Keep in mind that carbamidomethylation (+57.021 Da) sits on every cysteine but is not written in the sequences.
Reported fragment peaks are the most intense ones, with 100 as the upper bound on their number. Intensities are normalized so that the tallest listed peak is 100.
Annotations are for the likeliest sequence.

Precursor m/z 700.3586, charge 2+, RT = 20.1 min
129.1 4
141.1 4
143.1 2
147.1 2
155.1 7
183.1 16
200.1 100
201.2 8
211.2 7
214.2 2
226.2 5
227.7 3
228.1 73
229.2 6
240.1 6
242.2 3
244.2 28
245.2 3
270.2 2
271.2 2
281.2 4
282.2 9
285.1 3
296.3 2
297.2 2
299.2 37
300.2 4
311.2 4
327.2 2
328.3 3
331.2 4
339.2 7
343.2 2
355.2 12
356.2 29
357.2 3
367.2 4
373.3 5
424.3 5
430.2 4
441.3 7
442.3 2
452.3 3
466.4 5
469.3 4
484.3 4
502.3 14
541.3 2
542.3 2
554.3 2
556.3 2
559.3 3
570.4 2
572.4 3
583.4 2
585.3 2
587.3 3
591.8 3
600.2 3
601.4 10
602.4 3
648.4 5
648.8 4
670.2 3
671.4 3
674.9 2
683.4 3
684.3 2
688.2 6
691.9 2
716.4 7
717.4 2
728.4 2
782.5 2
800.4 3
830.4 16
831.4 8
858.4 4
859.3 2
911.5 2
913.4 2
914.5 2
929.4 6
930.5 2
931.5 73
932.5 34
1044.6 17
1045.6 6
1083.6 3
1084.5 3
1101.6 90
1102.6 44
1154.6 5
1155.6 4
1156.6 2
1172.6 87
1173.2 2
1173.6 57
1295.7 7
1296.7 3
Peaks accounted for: 147.1 is y1 +K; 244.2 is y2 +P; 373.3 is y3 +E; 502.3 is y4 +E; 601.4 is y5 +V; 716.4 is y6 +D; 830.4 is y7 +N; 931.5 is y8 +T; 1044.6 is y9 +I; 1101.6 is y10 +G; 1172.6 is y11 +A; 228.1 is b2 +NL; 299.2 is b3 +A; 469.3 is b5 +GI; 570.4 is b6 +T; 355.2 is y3-H2O; 484.3 is y4-H2O; 583.4 is y5-H2O; 913.4 is y8-H2O; 1083.6 is y10-H2O; 1154.6 is y11-H2O; 211.2 is b2-NH3; 281.2 is b3-H2O; 282.2 is b3-NH3; 339.2 is b4-NH3; 452.3 is b5-NH3; 782.5 is b8-NH3; 200.1 is a2; 328.3 is a4; 441.3 is a5; 356.2 is b4 or y3-NH3; 602.4 is y5 13C; 717.4 is y6 13C; 831.4 is y7 13C; 932.5 is y8 13C; 1045.6 is y9 13C; 1102.6 is y10 13C
Putative peptide: NLAGITNDVEEPK 99%
Explained intensity: 74%
Backbone bonds with an ion: 11 of 12
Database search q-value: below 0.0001
Source protein: Vinylacetyl-CoA Delta-isomerase (Nmar_0207, A9A1Y2)
Residues: 479-491
Protein's organism: Nitrosopumilus maritimus
Observed mass: 1398.703 Da

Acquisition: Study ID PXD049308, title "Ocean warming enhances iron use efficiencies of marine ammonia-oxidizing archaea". Source organism: Nitrosopumilus maritimus SCM1. Sample details: strain: SCM1; material: whole cells; medium: trace metal clean medium with 1 mM ammonia. Digest: trypsin. MS/MS acquired on Orbitrap Fusion. Fragment m/z values are accurate only to about 0.5.